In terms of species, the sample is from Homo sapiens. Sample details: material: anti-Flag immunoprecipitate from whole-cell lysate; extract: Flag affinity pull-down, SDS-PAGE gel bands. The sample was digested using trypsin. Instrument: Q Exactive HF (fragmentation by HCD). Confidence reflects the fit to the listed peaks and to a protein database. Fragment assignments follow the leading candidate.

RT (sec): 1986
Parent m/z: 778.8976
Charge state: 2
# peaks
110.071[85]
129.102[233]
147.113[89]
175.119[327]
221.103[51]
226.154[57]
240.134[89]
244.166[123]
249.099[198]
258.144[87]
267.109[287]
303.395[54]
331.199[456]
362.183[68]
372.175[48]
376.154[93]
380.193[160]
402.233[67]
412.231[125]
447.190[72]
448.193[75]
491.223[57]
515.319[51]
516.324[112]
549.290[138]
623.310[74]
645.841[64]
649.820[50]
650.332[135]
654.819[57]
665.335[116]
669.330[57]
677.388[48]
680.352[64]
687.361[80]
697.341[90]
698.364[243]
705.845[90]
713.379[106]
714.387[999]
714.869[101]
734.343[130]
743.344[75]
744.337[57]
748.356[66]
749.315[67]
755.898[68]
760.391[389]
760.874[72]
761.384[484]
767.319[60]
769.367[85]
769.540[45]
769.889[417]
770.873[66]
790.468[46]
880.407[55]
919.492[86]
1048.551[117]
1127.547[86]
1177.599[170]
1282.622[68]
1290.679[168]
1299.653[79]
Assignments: 147.11 [y1+], 412.23 [y3+], 549.29 [y4+], 677.39 [y5+], 790.47 [y6+], 1048.55 [y8+], 1177.60 [y9+], 1290.68 [y10+], 645.84 [y10++], 267.11 [b2+], 380.19 [b3+], 767.32 [b6+], 880.41 [b7+], 1282.62 [b10+], 705.85 [b11++], 129.10 [y1-H2O+], 258.14 [y2-NH3+], 249.10 [b2-H2O+], 362.18 [b3-H2O+], 491.22 [b4-H2O+], 749.32 [b6-H2O+], 1127.55 [b9-H2O+], 769.89 [prec-H2O++], 372.18 [internal LEE], 110.07 [immonium H]
Peptide call: EHLEEEIKHHQK
Reliability: almost certain
Chemical formula: C67H105N21O22 | Matched intensity: 36% | Protein match: Thyroid receptor-interacting protein 11 (TRIP11, Q15643) | Residues: 906-917 | Taxon: Homo sapiens | Order not fixed by the main ion series: E1-H2